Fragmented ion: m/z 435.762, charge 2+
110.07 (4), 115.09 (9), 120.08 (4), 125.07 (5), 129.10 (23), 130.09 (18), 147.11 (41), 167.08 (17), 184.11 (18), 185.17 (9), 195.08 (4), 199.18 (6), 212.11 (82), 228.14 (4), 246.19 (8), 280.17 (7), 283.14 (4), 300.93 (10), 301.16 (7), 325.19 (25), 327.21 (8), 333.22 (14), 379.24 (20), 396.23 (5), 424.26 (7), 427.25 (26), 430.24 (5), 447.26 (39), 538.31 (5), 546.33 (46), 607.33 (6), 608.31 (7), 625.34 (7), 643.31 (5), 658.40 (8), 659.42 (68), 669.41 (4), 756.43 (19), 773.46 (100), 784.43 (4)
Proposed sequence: PNLVNSVK
Conf.: 99%
Modified residues: none
Bond coverage: 7 of 7
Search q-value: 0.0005
Measured neutral mass: 869.509 Da
Cleavage: one end was not made by the enzyme
Order taken from the database: none
Interpreted peaks:
773.46: y7
212.11: b2
659.42: y6
546.33: y5
147.11: y1
447.26: y4
427.25: parent-NH3^2+
325.19: b3
129.10: y1-H2O
756.43: y7-NH3
184.11: a2
130.09: y1-NH3
333.22: y3
246.19: y2
327.21: int NLV
301.16: int VNS
424.26: b4
625.34: b6
608.31: b6-NH3
607.33: b6-H2O
538.31: b5
430.24: y4-NH3
228.14: int NL
195.08: b2-NH3
283.14: int VNS-H2O

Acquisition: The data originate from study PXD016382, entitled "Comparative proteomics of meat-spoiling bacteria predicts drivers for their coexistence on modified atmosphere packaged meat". Conditions of this sample: material: bacterial cells; medium: meat simulation medium; time: exponential growth phase. Peptides were generated by digestion with trypsin. Instrument: Q Exactive HF-X (fragmentation by HCD).